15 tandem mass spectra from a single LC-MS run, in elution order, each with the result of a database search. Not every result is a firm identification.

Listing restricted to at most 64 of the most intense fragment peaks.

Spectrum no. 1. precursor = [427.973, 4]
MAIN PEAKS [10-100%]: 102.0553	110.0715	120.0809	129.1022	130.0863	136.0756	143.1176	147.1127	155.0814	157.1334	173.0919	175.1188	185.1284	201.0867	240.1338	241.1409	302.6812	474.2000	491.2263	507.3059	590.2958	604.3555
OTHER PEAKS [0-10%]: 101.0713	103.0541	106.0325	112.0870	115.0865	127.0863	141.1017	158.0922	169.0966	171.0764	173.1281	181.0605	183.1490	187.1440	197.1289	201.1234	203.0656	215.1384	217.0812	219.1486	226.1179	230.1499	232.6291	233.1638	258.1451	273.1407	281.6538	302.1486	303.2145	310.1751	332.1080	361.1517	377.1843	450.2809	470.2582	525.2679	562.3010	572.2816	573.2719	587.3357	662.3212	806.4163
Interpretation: KTM[Oxidation]NVLAESDPGFKR 99%
Monoisotopic mass: 1707.8614 Da
Fragment assignments:
- imm(E), 102.0553
- imm(R-NH3), 112.0870
- imm(F), 120.0809
- int. PG-CO, 127.0863
- int. PG, 155.0814
- int. LA-CO, 157.1334
- y1-NH3+, 158.0922
- int. AE-CO, 173.0919
- y1+, 175.1188
- int. LA, 185.1284
- int. AE, 201.0867
- int. SD, 203.0656
- int. ES, 217.0812
- b2+, 230.1499
- int. PGF, 302.1486
- y5++, 302.6812
- y2+, 303.2145
- int. ESD, 332.1080
- int. M[Oxidation]NV, 361.1517
- b3+, 377.1843
- y3+, 450.2809
- b4-NH3+, 474.2000
- b4+, 491.2263
- y4+, 507.3059
- a5+, 562.3010
- b5-H2O+, 572.2816
- b5-NH3+, 573.2719
- b5+, 590.2958
- y5+, 604.3555
- y7+, 806.4163

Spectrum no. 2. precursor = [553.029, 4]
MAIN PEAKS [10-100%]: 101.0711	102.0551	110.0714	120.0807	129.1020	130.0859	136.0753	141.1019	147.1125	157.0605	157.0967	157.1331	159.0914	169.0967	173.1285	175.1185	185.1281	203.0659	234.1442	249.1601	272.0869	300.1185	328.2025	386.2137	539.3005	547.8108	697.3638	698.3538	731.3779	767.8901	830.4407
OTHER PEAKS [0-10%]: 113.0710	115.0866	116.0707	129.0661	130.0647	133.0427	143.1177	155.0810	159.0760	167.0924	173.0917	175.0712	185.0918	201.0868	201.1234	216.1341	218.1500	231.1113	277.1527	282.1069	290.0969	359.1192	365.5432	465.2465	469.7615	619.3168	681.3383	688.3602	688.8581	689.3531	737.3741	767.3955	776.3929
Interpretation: APSDSSLGTPSDGRPELRGPGR 90%
Monoisotopic mass: 2208.0883 Da
Fragment assignments:
- imm(E), 102.0551
- a2+, 141.1019
- b2+, 169.0967
- y1+, 175.1185
- int. SDS-H2O, 272.0869
- int. PSD-H2O, 282.1069
- int. SDS, 290.0969
- int. PSD, 300.1185
- y6++, 328.2025
- y10+++, 365.5432
- y4+, 386.2137
- y13+++, 465.2465
- y10-NH3++, 539.3005
- y10++, 547.8108
- y13-H2O++, 688.3602
- y13-NH3++, 688.8581
- y13++, 697.3638
- y15-H2O++, 767.3955
- y15-NH3++, 767.8901
- y15++, 776.3929

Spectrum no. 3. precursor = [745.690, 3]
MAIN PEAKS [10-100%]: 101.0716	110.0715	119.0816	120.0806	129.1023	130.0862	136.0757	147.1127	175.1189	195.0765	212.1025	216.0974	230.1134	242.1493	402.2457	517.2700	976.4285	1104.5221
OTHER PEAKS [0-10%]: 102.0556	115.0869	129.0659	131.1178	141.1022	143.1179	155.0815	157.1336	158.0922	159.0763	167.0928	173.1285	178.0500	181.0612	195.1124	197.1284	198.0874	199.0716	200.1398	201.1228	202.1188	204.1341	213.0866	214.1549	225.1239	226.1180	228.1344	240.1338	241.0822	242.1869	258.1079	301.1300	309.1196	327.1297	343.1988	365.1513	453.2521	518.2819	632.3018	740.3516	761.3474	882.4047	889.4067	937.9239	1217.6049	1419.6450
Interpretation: TQIQSQESDLKSQEDDLNR isolated at M+1 90%
Monoisotopic mass: 2233.0458 Da
Fragment assignments:
- imm(Q), 101.0716
- imm(E), 102.0556
- y1-NH3+, 158.0922
- y1+, 175.1189
- a2+, 202.1188
- b2-H2O+, 212.1025
- b2-NH3+, 213.0866
- b2+, 230.1134
- b3+, 343.1988
- y3+, 402.2457
- b4-H2O+, 453.2521
- y4+, 517.2700
- y5+, 632.3018
- y6+, 761.3474
- y15++, 882.4047
- y7+, 889.4067
- y16-NH3++, 937.9239
- y8+, 976.4285
- y9+, 1104.5221
- y10+, 1217.6049
- y12+, 1419.6450

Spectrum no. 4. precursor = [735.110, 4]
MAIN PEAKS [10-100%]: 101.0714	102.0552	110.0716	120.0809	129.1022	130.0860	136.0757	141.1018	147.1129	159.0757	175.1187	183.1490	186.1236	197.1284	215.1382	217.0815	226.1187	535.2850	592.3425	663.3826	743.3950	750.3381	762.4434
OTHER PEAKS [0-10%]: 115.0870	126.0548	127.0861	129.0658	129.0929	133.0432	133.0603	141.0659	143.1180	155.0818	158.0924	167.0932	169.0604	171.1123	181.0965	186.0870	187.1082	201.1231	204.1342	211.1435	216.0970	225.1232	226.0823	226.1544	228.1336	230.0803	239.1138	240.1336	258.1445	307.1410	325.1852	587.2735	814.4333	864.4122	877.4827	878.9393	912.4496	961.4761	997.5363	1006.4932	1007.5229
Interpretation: KTGQGDYPLNNELDKEQEDVASTTRK isolated at M+1 55%; KTGQGDYPLNN[Deamidated]ELDKEQEDVASTTRK 15%; KTGQGDYPLN[Deamidated]NELDKEQEDVASTTRK 15%; KTGQGDYPLNNELDKEQ[Deamidated]EDVASTTRK 5%
Fragment assignments (top candidate):
- imm(Q), 101.0714
- imm(E), 102.0552
- y1-H2O+, 129.1022
- y1-NH3+, 130.0860
- imm(Y), 136.0757
- y1+, 147.1129
- int. VAS-H2O, 240.1336
- int. VAS, 258.1445
- int. PLN, 325.1852
- b6+, 587.2735
- y5+, 592.3425
- y6+, 663.3826
- b7+, 750.3381
- y7+, 762.4434
- y8+, 877.4827

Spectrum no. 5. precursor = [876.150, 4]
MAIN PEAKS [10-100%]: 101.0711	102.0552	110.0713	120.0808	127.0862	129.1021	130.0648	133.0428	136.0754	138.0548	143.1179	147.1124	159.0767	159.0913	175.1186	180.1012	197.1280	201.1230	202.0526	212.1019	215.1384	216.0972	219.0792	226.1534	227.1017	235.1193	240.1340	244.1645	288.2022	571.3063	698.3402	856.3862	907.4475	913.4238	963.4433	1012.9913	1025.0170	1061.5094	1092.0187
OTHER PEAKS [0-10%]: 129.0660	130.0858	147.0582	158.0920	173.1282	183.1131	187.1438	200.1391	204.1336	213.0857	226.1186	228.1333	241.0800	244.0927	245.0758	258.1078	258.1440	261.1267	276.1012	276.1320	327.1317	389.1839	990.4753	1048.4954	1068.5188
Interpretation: AM[Oxidation]LGVQEEDGSWSAVTLSNDHNAQNERELER 90%
Monoisotopic mass: 3500.5863 Da
Fragment assignments:
- imm(Q), 101.0711
- imm(E), 102.0552
- imm(H), 110.0713
- y1-NH3+, 158.0920
- imm(W), 159.0913
- y1+, 175.1186
- b2+, 219.0792
- int. SAV-H2O, 240.1340
- int. SAV, 258.1440
- b4+, 389.1839
- y11++, 698.3402
- y14++, 856.3862
- y16++, 963.4433
- y17++, 1012.9913
- y18++, 1048.4954
- y19++, 1092.0187

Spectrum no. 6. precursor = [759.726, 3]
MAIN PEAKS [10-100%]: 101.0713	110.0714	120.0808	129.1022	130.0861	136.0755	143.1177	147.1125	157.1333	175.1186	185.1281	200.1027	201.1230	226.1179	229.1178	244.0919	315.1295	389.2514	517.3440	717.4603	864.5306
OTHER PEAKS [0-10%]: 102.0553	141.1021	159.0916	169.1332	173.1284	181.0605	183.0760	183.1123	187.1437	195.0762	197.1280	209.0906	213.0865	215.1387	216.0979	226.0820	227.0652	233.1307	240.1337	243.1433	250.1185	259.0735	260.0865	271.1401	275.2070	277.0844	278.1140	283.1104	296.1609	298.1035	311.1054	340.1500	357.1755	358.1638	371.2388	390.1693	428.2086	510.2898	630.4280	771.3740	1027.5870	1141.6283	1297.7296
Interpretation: IAQDLEM[Oxidation]YGVNYFSIKNKK 99%
Monoisotopic mass: 2276.1511 Da
Fragment assignments:
- imm(Q), 101.0713
- imm(E), 102.0553
- imm(F), 120.0808
- y1-H2O+, 129.1022
- y1-NH3+, 130.0861
- imm(Y), 136.0755
- y1+, 147.1125
- a2+, 157.1333
- b2+, 185.1281
- int. GVN, 271.1401
- y2+, 275.2070
- b3-NH3+, 296.1609
- int. AQD, 315.1295
- int. QDL, 357.1755
- y3-H2O+, 371.2388
- y3+, 389.2514
- int. LEM[Oxidation], 390.1693
- b4+, 428.2086
- y4+, 517.3440
- y5+, 630.4280
- y6+, 717.4603
- y7+, 864.5306
- y8+, 1027.5870
- y9+, 1141.6283
- y11+, 1297.7296

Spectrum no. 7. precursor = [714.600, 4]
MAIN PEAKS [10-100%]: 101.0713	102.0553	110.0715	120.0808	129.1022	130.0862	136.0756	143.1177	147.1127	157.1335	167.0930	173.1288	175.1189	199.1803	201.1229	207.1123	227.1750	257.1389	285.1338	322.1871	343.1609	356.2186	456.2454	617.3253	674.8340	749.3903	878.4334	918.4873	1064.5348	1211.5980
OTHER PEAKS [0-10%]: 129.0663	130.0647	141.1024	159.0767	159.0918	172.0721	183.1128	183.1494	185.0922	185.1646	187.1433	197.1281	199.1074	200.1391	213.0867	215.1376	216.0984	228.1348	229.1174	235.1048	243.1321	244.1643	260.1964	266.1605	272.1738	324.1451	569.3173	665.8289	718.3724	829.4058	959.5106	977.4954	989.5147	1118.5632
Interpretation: AYGNLGN[Deamidated]THYLLGNFTEATTFHKER 35%; AYGN[Deamidated]LGNTHYLLGNFTEATTFHKER 30%; AYGNLGNTHYLLGN[Deamidated]FTEATTFHKER 25%
Positional isomers that this scan does not fully resolve.
Fragment assignments (top candidate):
- imm(E), 102.0553
- imm(H), 110.0715
- imm(F), 120.0808
- imm(Y), 136.0756
- y1+, 175.1189
- a2+, 207.1123
- b2+, 235.1048
- y4+, 569.3173
- y11-H2O++, 674.8340
- y7+, 918.4873
- y8+, 989.5147
- y9+, 1118.5632

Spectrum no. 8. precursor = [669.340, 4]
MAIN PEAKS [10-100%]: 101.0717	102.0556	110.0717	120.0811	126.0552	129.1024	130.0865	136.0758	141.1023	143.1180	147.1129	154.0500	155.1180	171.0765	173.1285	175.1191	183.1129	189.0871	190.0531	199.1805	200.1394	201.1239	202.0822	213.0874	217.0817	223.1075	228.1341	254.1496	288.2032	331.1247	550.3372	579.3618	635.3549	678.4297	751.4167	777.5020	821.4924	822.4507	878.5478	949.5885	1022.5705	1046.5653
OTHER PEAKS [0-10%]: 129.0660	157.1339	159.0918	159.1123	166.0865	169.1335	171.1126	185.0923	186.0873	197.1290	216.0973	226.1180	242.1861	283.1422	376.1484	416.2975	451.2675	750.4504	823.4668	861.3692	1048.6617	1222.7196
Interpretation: SENLGQ[Deamidated]GDKPDYFSSVATVVYLRK 75%; SENLGQGDKPDYFSSVATVVYLRK isolated at M+1 10%
Either deamidation, or the instrument picked a heavier isotope.
Fragment assignments (top candidate):
- imm(E), 102.0556
- imm(F), 120.0811
- y1-H2O+, 129.1024
- y1-NH3+, 130.0865
- imm(Y), 136.0758
- int. LG-CO, 143.1180
- y1+, 147.1129
- int. LG, 171.1126
- int. TV-CO, 173.1285
- int. TV-H2O, 183.1129
- int. PD-CO, 185.0923
- a2+, 189.0871
- y3-NH3++, 200.1394
- int. TV, 201.1239
- int. PD, 213.0874
- b2+, 217.0817
- int. NL, 228.1341
- b3+, 331.1247
- int. PDY, 376.1484
- y3+, 416.2975
- y4+, 579.3618
- y5+, 678.4297
- y6+, 777.5020
- y7+, 878.5478
- y8+, 949.5885
- y9+, 1048.6617
- y11+, 1222.7196

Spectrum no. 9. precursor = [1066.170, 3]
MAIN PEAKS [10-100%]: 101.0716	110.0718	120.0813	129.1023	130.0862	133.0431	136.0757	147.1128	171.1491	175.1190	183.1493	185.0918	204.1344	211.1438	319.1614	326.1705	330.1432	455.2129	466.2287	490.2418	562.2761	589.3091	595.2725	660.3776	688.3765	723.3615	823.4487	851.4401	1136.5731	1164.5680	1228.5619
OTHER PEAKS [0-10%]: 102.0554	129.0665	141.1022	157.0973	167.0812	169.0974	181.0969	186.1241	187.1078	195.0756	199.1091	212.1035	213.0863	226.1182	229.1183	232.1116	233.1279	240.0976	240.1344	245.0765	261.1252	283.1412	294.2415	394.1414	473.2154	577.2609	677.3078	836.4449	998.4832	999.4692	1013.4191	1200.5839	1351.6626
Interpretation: RGFEVVYM[Oxidation]TEPIDEYC[Carbamidomethyl]VQQLKEFDGK 99%
Monoisotopic mass: 3195.4893 Da
Fragment assignments:
- imm(Q), 101.0716
- imm(E), 102.0554
- imm(F), 120.0813
- y1-H2O+, 129.1023
- y1-NH3+, 130.0862
- imm(C(cam)), 133.0431
- imm(Y), 136.0757
- y1+, 147.1128
- int. PI-CO, 183.1493
- y2-H2O+, 186.1241
- y2-NH3+, 187.1078
- y2+, 204.1344
- int. PI, 211.1438
- int. EV, 229.1183
- int. DE, 245.0765
- y3+, 319.1614
- int. PID, 326.1705
- int. EPID, 455.2129
- y4+, 466.2287
- b4-NH3+, 473.2154
- b4+, 490.2418
- y5-H2O+, 577.2609
- b5+, 589.3091
- y5+, 595.2725
- a6+, 660.3776
- b6+, 688.3765
- y6+, 723.3615
- a7+, 823.4487
- y7+, 836.4449
- b7+, 851.4401
- b8+, 998.4832
- b10-CH4SO+, 1164.5680
- b10+, 1228.5619
- y11+, 1351.6626

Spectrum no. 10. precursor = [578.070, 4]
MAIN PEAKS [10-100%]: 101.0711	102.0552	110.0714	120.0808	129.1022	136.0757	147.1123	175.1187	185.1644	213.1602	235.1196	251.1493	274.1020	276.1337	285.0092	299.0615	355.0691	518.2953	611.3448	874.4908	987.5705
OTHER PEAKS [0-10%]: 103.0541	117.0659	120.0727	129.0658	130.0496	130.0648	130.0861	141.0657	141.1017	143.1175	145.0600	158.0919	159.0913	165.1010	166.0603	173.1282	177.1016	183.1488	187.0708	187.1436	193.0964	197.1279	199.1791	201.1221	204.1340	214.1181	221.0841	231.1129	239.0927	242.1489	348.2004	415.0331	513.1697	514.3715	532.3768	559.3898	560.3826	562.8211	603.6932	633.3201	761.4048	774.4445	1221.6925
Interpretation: VLSGEFQ[Deamidated]IVNPHLLKDLTER 55%; VLSGEFQIVNPHLLKDLTER isolated at M+1 35%; VLSGEFQIVN[Deamidated]PHLLKDLTER 5%
Fragment assignments (top candidate):
- imm(E), 102.0552
- imm(H), 110.0714
- imm(F), 120.0808
- y1-NH3+, 158.0919
- y1+, 175.1187
- a2+, 185.1644
- b2+, 213.1602
- int. SGE, 274.1020
- int. PHL, 348.2004
- y4+, 518.2953
- y9++, 562.8211
- y10++, 611.3448
- b6+, 633.3201
- y6+, 761.4048
- y13++, 774.4445
- y7+, 874.4908
- y8+, 987.5705
- y10+, 1221.6925

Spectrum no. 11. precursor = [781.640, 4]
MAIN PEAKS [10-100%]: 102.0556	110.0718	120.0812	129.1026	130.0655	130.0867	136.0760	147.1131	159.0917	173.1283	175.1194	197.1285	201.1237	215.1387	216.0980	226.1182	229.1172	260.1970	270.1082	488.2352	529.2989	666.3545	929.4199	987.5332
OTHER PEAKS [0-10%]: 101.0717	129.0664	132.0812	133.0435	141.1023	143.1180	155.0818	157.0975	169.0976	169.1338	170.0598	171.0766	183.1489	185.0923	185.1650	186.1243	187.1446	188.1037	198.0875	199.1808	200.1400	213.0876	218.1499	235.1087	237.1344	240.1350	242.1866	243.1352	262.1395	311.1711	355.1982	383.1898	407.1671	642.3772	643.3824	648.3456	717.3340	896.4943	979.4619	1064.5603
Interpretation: WGGNKTYTAYVDLEKDFAAEVVHPGDLK 60%
Fragment assignments:
- imm(E), 102.0556
- imm(H), 110.0718
- imm(F), 120.0812
- y1-H2O+, 129.1026
- y1-NH3+, 130.0867
- imm(Y), 136.0760
- y1+, 147.1131
- imm(W), 159.0917
- y2-H2O+, 242.1866
- y2+, 260.1970
- int. PGD, 270.1082
- int. PGDL, 383.1898
- int. HPGD, 407.1671
- y5+, 529.2989
- y6-H2O+, 648.3456
- y6+, 666.3545
- b9+, 979.4619
- y10+, 1064.5603

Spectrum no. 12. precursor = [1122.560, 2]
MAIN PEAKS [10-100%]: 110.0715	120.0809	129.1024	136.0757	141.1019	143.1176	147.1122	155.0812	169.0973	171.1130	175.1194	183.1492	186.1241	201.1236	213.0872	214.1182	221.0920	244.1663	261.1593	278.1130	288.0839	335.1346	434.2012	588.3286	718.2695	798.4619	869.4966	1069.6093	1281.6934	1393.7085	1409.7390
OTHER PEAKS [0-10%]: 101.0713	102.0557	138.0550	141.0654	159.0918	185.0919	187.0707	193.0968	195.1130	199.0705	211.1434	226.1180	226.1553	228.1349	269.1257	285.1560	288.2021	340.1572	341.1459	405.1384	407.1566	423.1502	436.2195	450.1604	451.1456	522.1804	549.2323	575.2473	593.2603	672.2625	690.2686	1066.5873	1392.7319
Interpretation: AVDDGYNVQPDTVAPIWNLR isolated at M+1 90%
Monoisotopic mass: 2242.1018 Da
Fragment assignments:
- imm(Q), 101.0713
- imm(Y), 136.0757
- int. AP-CO, 141.1019
- a2+, 143.1176
- imm(W), 159.0918
- int. AP, 169.0973
- b2+, 171.1130
- y1+, 175.1194
- int. PI-CO, 183.1492
- int. PD-CO, 185.0919
- int. NV-CO, 186.1241
- int. GY-CO, 193.0968
- int. TV, 201.1236
- int. PI, 211.1434
- int. PD, 213.0872
- int. NV, 214.1182
- int. GY, 221.0920
- int. QP, 226.1180
- int. VQ, 228.1349
- int. YN, 278.1130
- int. DDG, 288.0839
- y2+, 288.2021
- int. GYN, 335.1346
- int. QPD, 341.1459
- int. GYNV, 434.2012
- int. DGYN, 450.1604
- int. DDGY, 451.1456
- y4+, 588.3286
- b7-NH3+, 718.2695
- y6+, 798.4619
- y7+, 869.4966
- y9+, 1069.6093
- y11+, 1281.6934
- y12-NH3+, 1392.7319
- y12+, 1409.7390

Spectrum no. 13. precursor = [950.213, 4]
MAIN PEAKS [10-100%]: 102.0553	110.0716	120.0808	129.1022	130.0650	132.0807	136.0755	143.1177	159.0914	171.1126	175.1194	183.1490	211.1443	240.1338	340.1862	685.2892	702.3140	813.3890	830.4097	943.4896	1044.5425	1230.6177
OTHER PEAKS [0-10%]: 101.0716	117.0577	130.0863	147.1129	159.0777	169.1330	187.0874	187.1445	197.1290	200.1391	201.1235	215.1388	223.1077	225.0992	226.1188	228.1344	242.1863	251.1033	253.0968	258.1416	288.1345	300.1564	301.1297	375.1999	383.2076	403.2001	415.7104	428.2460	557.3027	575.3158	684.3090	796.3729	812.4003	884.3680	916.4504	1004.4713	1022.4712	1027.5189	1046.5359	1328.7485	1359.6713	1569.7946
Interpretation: AVEKFGEENIEVYHSYFWPLEWTIPSRDNNK 90%
Monoisotopic mass: 3796.8162 Da
Fragment assignments:
- imm(E), 102.0553
- imm(H), 110.0716
- imm(F), 120.0808
- y1-H2O+, 129.1022
- y1-NH3+, 130.0863
- imm(Y), 136.0755
- a2+, 143.1177
- y1+, 147.1129
- imm(W), 159.0914
- b2+, 171.1126
- int. PL-CO, 183.1490
- int. TI-CO, 187.1445
- int. TI-H2O, 197.1290
- int. NI-CO, 200.1391
- int. PL, 211.1443
- int. TI, 215.1388
- int. SY-CO, 223.1077
- int. HS, 225.0992
- int. NI, 228.1344
- int. SY, 251.1033
- int. WT, 288.1345
- b3+, 300.1564
- int. YH, 301.1297
- int. PLE, 340.1862
- y3+, 375.1999
- y7++, 415.7104
- b4+, 428.2460
- b5-H2O+, 557.3027
- b5+, 575.3158
- int. PSRDNN, 684.3090
- y7-H2O+, 812.4003
- y7-NH3+, 813.3890
- y7+, 830.4097
- y8+, 943.4896
- b9+, 1004.4713
- y9-NH3+, 1027.5189
- y9+, 1044.5425
- y10+, 1230.6177
- y11+, 1359.6713
- y13+, 1569.7946

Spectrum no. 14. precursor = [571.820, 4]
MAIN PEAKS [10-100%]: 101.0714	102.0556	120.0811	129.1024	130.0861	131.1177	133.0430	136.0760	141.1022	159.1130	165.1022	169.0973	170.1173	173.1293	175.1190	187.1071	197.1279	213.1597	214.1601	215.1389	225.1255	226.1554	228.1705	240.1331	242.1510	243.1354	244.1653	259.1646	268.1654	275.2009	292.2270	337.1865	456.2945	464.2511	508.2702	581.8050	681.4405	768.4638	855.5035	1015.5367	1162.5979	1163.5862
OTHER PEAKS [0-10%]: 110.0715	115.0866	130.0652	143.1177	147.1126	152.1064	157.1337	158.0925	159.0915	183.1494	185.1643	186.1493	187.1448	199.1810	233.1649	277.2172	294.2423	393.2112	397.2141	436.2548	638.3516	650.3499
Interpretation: ELAPAVSVLQLFC[Carbamidomethyl]SSPKPALR isolated at M+1 90%
Monoisotopic mass: 2282.2457 Da
Fragment assignments:
- imm(Q), 101.0714
- a1+, 102.0556
- imm(F), 120.0811
- imm(C(cam)), 133.0430
- y1-NH3+, 158.0925
- y1+, 175.1190
- a2+, 215.1389
- b2-H2O+, 225.1255
- int. APA, 240.1331
- b2+, 243.1354
- int. PAV, 268.1654
- b4-H2O+, 393.2112
- y4+, 456.2945
- b5-H2O+, 464.2511
- y9++, 508.2702
- y10++, 581.8050
- y11++, 638.3516
- b7-H2O+, 650.3499
- y6+, 681.4405
- y7+, 768.4638
- y8+, 855.5035
- y9+, 1015.5367
- y10+, 1162.5979

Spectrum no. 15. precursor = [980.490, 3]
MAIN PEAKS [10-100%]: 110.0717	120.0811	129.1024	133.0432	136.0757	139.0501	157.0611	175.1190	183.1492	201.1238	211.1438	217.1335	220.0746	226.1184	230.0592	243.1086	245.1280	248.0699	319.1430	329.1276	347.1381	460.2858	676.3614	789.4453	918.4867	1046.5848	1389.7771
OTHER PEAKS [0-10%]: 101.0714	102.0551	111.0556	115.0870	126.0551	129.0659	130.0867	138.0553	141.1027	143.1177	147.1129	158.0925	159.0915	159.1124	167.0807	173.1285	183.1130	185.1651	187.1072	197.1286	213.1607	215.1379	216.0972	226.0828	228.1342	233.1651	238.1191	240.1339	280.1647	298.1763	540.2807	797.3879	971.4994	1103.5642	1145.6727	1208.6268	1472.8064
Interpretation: C[Carbamidomethyl]SVLPLSQNQEFM[Oxidation]PFVKELSEALTR 90%
Monoisotopic mass: 2938.4569 Da
Fragment assignments:
- imm(Q), 101.0714
- imm(E), 102.0551
- imm(F), 120.0811
- a1+, 133.0432
- y1-NH3+, 158.0925
- int. SV-CO, 159.1124
- int. LS-CO, 173.1285
- y1+, 175.1190
- int. LS-H2O, 183.1130
- int. LP-CO, 183.1492
- int. VL-CO, 185.1651
- int. SV, 187.1072
- int. LT-H2O, 197.1286
- int. LS, 201.1238
- int. LP, 211.1438
- int. VL, 213.1607
- int. LT, 215.1379
- int. SQ, 216.0972
- int. PF-CO, 217.1335
- a2+, 220.0746
- b2-H2O+, 230.0592
- int. QN, 243.1086
- int. PF, 245.1280
- b2+, 248.0699
- int. PLS-H2O, 280.1647
- int. PLS, 298.1763
- a3+, 319.1430
- b3-H2O+, 329.1276
- b3+, 347.1381
- y4+, 460.2858
- int. PLSQN, 540.2807
- y6+, 676.3614
- y7+, 789.4453
- y8+, 918.4867
- y9+, 1046.5848
- y12+, 1389.7771
- y13-CH4SO+, 1472.8064

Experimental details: Sample species: Homo sapiens. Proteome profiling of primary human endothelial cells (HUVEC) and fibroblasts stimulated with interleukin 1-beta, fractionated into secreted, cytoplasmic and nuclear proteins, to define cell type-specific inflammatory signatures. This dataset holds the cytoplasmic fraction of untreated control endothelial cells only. Proteins were subjected to digestion with trypsin. Precursors were fragmented using HCD.